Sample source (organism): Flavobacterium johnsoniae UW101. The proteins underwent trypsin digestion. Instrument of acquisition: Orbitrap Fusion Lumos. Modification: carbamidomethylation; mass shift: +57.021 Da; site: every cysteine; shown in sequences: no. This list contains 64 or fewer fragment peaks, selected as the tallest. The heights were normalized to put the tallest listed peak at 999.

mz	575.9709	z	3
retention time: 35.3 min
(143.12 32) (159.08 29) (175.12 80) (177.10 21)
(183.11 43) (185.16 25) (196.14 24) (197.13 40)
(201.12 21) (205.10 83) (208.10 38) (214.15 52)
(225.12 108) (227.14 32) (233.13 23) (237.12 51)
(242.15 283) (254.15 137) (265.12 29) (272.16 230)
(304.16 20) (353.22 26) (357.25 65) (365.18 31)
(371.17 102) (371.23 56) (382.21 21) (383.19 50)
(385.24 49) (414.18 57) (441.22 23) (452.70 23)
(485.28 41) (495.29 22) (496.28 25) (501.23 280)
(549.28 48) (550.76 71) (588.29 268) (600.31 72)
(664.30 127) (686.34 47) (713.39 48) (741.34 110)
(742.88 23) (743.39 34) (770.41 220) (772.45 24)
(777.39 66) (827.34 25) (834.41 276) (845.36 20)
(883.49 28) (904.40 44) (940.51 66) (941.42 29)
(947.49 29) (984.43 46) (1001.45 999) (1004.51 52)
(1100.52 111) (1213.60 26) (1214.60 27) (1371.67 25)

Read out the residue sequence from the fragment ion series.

Taking the precursor at m/z 575.9709 with its charge of 3+, we get a neutral mass of 1724.891 Da.

The y series is read from the C-terminus and starts from water plus a proton (19.018):
y1 175.12: +156.10 = R
y2 304.16: +129.04 = E
y3 441.22: +137.06 = H
y4 588.29: +147.07 = F
y5 741.34: +153.05 = H(+15.99)
y6 904.40: +163.06 = Y
y7 1001.45: +97.05 = P
y8 1100.52: +99.07 = V
y9 1213.60: +113.08 = L/I
y11 1371.67: +158.07 = tentatively A + S, or G + T, order unknown
The last y ion falls 354.23 short of MH+, which corresponds to a gap, left open

From these steps alone: <gap 354.23><gap 158.07>LVPYH(ox)FHER. Leu and Ile weigh the same, so both are written L.

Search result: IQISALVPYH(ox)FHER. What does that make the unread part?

- IQI: calculated 354.227, observed 354.23
- SA: calculated 158.069, observed 158.07
The peptide's calculated mass is 1724.900 Da.

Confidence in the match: 90%
Labelled peaks: 159.08 (int. SA), 175.12 (y1), 183.11 (int. IS-H2O), 197.13 (int. VP), 201.12 (int. IS), 214.15 (a2), 225.12 (b2-NH3), 242.15 (b2), 254.15 (int. ISA-H2O), 272.16 (int. ISA), 304.16 (y2), 371.17 (y5^2+), 371.23 (int. SALV), 385.24 (int. ISAL), 414.18 (int. PYH(ox)), 441.22 (y3), 452.70 (y6^2+), 495.29 (b5-H2O), 496.28 (b5-NH3), 501.23 (y7^2+), 550.76 (y8^2+), 588.29 (y4), 686.34 (y11^2+), 741.34 (y5), 742.88 (y12^2+), 743.39 (y12^2+ M+1), 827.34 (int. PYH(ox)FHE), 904.40 (y6), 984.43 (y7-NH3), 1001.45 (y7), 1100.52 (y8), 1213.60 (y9), 1214.60 (y9 M+1), 1371.67 (y11)